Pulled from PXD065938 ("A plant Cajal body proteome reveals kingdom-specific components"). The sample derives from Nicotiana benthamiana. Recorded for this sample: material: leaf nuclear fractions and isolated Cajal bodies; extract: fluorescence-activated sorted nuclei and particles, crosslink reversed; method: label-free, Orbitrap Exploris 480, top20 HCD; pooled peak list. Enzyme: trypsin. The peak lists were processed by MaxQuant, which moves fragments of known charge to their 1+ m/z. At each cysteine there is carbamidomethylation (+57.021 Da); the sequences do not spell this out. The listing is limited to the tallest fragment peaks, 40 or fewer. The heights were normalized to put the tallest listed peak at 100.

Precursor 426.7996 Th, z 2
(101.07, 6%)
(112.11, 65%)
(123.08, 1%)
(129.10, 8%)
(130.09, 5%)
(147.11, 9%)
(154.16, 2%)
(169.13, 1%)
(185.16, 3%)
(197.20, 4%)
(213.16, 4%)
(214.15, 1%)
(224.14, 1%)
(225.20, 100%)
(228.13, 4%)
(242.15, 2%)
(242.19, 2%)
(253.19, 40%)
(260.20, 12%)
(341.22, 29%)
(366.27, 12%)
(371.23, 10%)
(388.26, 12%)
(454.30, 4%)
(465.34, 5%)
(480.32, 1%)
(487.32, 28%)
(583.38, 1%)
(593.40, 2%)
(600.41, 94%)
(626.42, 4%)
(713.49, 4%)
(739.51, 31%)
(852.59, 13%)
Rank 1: [Delta:H(2)C(2)]-LLLVQLK
Reliability: leaning, 80%
Peak annotations: imm Q 101.07; a1 112.11; y1-H2O 129.10; y1-NH3 130.09; y1 147.11; int. LV-CO 185.16; int. LV 213.16; int. QL-CO 214.15; a2 225.20; int. VQ 228.13; int. QL 242.15; y2-H2O 242.19; b2 253.19; y2 260.20; int. LVQ 341.22; b3 366.27; y3-NH3 371.23; y3 388.26; int. LLVQ 454.30; b4 465.34; y4 487.32; y5-NH3 583.38; b5 593.40; y5 600.41; y6 713.49; prec 852.59